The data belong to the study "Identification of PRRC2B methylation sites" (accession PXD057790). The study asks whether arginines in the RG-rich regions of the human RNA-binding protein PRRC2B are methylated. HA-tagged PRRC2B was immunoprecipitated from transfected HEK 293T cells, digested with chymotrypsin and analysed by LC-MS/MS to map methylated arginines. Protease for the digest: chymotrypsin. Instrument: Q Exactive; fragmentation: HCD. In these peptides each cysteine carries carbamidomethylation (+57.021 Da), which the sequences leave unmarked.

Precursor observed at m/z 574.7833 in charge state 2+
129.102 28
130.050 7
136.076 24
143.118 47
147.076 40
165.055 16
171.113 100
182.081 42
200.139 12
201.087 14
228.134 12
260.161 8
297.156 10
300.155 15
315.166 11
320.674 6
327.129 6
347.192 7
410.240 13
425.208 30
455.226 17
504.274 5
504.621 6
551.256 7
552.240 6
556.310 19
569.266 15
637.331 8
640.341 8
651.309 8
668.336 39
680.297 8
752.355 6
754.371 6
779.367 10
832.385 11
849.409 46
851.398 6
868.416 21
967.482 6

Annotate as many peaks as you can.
{"182.081": "y1 +Y", "637.331": "y5", "752.355": "y6 +D", "849.409": "y7 +P", "425.208": "y7++", "171.113": "b2 +VA", "300.155": "b3 +E", "754.371": "b7", "868.416": "b8 +N", "967.482": "b9 +V", "832.385": "y7-NH3", "143.118": "a2", "201.087": "internal AE", "327.129": "internal PDN", "455.226": "internal PDNK", "569.266": "internal PDNKN", "668.336": "internal PDNKNV", "136.076": "Y immonium"}

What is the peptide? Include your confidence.
- VAEPDNKNVY, 99%

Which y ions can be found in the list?
y1, y5, y6 and y7.

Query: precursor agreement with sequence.
m/z (calc) = 574.7828; error = +1.0 ppm.